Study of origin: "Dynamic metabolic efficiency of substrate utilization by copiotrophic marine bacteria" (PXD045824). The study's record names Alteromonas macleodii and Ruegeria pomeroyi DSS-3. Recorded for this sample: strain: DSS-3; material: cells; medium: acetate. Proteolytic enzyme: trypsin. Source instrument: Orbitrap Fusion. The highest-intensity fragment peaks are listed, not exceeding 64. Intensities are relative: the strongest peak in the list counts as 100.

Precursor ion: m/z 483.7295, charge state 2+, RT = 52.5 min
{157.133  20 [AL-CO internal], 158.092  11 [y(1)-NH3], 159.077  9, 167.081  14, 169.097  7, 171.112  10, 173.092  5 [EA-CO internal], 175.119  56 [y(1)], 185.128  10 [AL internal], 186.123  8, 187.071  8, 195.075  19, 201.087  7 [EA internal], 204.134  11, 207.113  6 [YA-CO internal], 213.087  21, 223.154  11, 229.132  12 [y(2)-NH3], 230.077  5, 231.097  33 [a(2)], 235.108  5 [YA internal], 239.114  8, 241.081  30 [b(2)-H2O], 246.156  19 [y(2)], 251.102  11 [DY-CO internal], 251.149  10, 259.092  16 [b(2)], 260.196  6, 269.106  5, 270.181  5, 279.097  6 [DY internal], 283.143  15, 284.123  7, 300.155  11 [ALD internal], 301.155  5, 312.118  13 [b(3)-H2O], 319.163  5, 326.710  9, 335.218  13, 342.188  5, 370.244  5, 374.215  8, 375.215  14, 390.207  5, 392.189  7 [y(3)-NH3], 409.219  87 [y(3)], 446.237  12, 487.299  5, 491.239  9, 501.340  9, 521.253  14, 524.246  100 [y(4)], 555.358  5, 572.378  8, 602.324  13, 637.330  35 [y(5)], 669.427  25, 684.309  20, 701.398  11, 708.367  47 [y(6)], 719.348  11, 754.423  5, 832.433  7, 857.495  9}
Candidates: {"EEALDYAR": 0.99}
Matched intensity: 57% | Taxon: Ruegeria pomeroyi | Measured neutral mass: 965.444 Da | Order not fixed by the main ion series: none